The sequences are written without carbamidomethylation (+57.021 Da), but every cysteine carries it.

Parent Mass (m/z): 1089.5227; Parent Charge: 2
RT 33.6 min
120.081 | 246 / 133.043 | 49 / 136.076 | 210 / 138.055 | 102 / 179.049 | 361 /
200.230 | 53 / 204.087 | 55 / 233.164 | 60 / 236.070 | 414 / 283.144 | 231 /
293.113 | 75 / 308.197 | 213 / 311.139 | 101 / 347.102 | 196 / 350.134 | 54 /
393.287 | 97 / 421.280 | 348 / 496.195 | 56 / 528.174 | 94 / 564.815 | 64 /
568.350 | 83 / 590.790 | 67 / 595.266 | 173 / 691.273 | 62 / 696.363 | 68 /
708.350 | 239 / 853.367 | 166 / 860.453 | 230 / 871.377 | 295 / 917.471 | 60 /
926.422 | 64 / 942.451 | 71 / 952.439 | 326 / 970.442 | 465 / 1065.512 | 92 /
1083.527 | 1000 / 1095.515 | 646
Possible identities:
1. VFEPCHTVIPPLLFYEGC (prob. 0.90)
PTMs: only the fixed ones
Molecular formula: C102H148N22O27S2
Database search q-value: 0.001
Organism: Homo sapiens
Measured neutral mass: 2177.031 Da
Fragment matches: 120.081: imm(F), 133.043: imm(C(cam)), 136.076: imm(Y), 179.049: y1, 236.070: y2, 283.144: int(FY-CO), 293.113: int(YE), 308.197: int(IPP), 311.139: int(FY), 347.102: y3-H2O, 350.134: int(YEG), 421.280: int(IPPL), 496.195: int(PCHT), 528.174: y4, 568.350: int(PPLLF), 590.790: b10++, 595.266: int(PCHTV), 708.350: int(PCHTVI), 853.367: b7-H2O, 871.377: b7, 942.451: a8, 952.439: b8-H2O, 970.442: b8, 1065.512: b9-H2O, 1083.527: b9, 1095.515: y9

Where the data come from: This sample is of Homo sapiens origin. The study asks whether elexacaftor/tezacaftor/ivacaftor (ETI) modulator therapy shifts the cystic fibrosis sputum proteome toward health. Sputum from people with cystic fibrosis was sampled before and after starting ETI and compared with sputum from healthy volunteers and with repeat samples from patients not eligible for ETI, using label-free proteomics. The sample: material: sputum. The enzyme used for digestion was trypsin. The data come from Q Exactive HF.